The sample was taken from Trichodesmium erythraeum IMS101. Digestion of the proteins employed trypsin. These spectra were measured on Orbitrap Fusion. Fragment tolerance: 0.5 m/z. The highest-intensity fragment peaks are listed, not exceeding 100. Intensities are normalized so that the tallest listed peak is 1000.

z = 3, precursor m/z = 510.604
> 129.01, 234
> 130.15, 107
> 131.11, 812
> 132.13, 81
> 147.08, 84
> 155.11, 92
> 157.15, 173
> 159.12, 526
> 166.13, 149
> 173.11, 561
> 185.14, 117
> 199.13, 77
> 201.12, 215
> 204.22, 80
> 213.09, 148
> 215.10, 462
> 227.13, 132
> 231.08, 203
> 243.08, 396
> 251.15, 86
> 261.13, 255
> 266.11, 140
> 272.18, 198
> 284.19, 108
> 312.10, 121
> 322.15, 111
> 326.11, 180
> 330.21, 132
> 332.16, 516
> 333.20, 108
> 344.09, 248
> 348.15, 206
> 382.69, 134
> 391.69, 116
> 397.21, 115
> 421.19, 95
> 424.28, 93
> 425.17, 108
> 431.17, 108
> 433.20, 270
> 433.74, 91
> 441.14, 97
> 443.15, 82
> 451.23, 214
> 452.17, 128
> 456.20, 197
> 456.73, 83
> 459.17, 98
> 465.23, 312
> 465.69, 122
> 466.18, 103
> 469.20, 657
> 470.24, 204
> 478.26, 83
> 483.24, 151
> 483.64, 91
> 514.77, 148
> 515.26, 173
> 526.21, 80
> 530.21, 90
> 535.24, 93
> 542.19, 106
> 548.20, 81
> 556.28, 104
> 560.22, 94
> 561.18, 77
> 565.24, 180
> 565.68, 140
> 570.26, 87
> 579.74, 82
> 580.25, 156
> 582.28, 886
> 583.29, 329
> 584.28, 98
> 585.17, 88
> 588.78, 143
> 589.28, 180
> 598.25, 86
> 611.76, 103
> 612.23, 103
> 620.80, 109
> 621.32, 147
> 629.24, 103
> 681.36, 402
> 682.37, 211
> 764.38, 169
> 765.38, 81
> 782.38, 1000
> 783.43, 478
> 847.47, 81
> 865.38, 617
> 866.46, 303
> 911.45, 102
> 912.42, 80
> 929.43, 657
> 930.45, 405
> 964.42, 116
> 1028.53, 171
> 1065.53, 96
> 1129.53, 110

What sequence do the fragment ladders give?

Given a precursor m/z of 510.604 and a charge of 3+, the neutral mass equals 1528.790 Da.

y-ion series, C-terminus onward, starting at 19.018 (water plus a proton):
y1 147.08: +128.06 = K/Q
y2 204.22: +57.14 = G
y3 261.13: +56.91 = G
y4 332.16: +71.03 = A
y5 469.20: +137.04 = H
y6 582.28: +113.08 = L/I
y7 681.36: +99.08 = V
y8 782.38: +101.02 = T
y9 929.43: +147.05 = possibly F, or M(+15.99)
y10 1028.53: +99.10 = V
y11 1129.53: +101.00 = T
From the end of the y ladder to the whole peptide (MH+): 400.27 = a gap (residues unknown)

Start at 1.007 (a proton) and follow the b series from the N-terminus:
b2 159.12: +158.11 = perhaps A + S, or G + T (order unknown)
b3 272.18: +113.06 = L/I

The complement of y 1129.53 lies 129.09 from b 272.18: E

Result: <gap 158.11>LETV<gap 147.05>TVLHAGG(K/Q), incomplete where a mass is shown. Any L could be I.

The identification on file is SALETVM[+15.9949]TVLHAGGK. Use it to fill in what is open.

SA weighs 158.069, for the gap of 158.11.
M[+15.9949] weighs 147.035, for the gap of 147.05.
Total: 1528.792 Da calculated, 1528.790 Da from the precursor.

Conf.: 99%
Marked peaks: y1-H2O 129.01 | a2 or y3²⁺ 131.11 | y1 147.08 | b2 159.12 | y2 204.22 | y3-H2O 243.08 | y3 261.13 | b3 272.18 | y4 332.16 | y8²⁺ 391.69 | b8²⁺ 425.17 | y5-H2O 451.23 | y9²⁺ 465.23 | y5 469.20 | y5 13C 470.24 | y10²⁺ 515.26 | y11²⁺ or y6-NH3 565.24 | y6 582.28 | y6 13C 583.29 | y7 681.36 | y7 13C 682.37 | y8 782.38 | y8 13C 783.43 | y9 929.43 | y9 13C 930.45 | y10 1028.53 | y11 1129.53